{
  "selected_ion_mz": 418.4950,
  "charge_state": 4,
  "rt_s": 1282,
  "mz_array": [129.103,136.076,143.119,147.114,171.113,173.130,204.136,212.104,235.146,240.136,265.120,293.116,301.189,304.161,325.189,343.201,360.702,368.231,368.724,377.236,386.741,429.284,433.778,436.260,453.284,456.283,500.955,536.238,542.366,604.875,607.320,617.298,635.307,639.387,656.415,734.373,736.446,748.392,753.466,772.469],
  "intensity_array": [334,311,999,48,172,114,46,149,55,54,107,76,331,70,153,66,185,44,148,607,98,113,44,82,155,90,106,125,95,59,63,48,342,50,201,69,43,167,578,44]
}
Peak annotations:
* 147.11 = y1 +K
* 204.14 = y2 +G
* 301.19 = y3 +P
* 429.28 = y4 +K
* 542.37 = y5 +L
* 656.42 = y6 +N
* 753.47 = y7 +P
* 377.24 = y7²⁺
* 433.78 = y8²⁺ +L
* 604.88 = y11²⁺ +KDV
* 500.96 = y13³⁺ +YE
* 171.11 = b2 +AV
* 129.10 = y1-H2O
* 639.39 = y6-NH3
* 736.45 = y7-NH3
* 368.72 = y7-NH3²⁺
* 143.12 = a2
* 212.10 = int PN
* 265.12 = int YE-CO
* 293.12 = int YE
* 325.19 = int LPN
* 343.20 = int KDV
* 453.28 = int PNLK
* 456.28 = int KDVL
* 536.24 = int YEKD
* 136.08 = immonium Y
First choice: AVYEKDVLPNLKPGK 99%
Modified residues: none
Precursor mass error: +6.3 ppm
Cleavages seen: 10 of 14
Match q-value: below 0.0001

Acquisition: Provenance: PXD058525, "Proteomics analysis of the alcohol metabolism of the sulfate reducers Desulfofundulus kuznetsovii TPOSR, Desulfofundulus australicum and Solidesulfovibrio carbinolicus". enzyme=trypsin. The fragmentation method was HCD, and the measurements were made on Orbitrap Exploris 480.